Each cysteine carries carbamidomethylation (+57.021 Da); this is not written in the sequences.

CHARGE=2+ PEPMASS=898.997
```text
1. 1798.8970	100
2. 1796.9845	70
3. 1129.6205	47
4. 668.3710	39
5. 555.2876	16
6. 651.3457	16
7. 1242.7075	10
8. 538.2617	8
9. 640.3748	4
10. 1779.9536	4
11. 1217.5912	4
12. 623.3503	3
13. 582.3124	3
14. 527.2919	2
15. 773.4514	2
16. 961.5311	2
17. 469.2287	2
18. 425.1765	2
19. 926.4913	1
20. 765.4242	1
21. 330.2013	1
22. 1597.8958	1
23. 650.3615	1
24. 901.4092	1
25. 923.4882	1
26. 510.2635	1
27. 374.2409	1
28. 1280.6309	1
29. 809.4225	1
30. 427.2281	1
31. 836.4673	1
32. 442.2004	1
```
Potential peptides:
* GAAQNIIPASTGAAK[Lactyl]AVGK, 85%
* something else, 15%
Elemental formula: C77H133N23O26
Theoretical neutral mass: 1795.9792 Da
Explained intensity: 65%
Bond coverage: 9 of 18
Interpreted peaks: precursor = 1796.9845; y(12) = 1129.6205; b(7) = 668.3710; b(6) = 555.2876; b(7)-NH3 = 651.3457; y(13) = 1242.7075; b(6)-NH3 = 538.2617; a(7) = 640.3748; a(6) = 527.2919; y(8) = 773.4514; y(10) = 961.5311; b(5)-NH3 = 425.1765; b(8) = 765.4242; y(16) = 1597.8958; b(7)-H2O = 650.3615; b(10) = 923.4882; y(4) = 374.2409; internal-AQNI = 427.2281; b(9) = 836.4673; b(5) = 442.2004

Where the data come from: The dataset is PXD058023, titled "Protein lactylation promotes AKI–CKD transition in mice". The sample originates from Mus musculus. Sample conditions: material: kidney. Enzyme used for proteolysis: trypsin. Measurements were performed with timsTOF Pro as the instrument. These are deconvoluted peaks, so an ion of higher charge, the precursor included, can appear at its 1+ m/z.